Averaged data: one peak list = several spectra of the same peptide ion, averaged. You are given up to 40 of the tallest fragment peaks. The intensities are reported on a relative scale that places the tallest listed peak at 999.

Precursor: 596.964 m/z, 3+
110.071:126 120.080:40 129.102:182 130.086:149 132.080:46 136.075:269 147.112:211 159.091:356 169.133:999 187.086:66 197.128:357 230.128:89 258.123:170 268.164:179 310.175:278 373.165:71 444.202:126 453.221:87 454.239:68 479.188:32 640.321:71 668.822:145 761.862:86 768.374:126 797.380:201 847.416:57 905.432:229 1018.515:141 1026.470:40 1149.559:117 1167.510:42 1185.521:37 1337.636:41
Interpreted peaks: 110.071 (immonium H) | 129.102 (y1-H2O) | 130.086 (y1-NH3) | 136.075 (immonium Y) | 147.112 (y1) | 159.091 (immonium W) | 169.133 (a2) | 197.128 (b2) | 230.128 (AW-CO internal) | 258.123 (AW internal) | 268.164 (b3) | 310.175 (y2) | 373.165 (WW internal) | 444.202 (AWW internal) | 453.221 (y7++) | 454.239 (b4) | 640.321 (b5) | 768.374 (y6) | 905.432 (y7) | 1018.515 (y8) | 1149.559 (y9)
Putative peptide: PVAWWMLHEETVYK, probability 99%
PTMs: none; Theoretical neutral mass: 1787.8705 Da; Backbone bonds with an ion: 9 of 13; Taxon: Escherichia coli

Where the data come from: The sample originates from Escherichia coli. Fragmentation was done with HCD.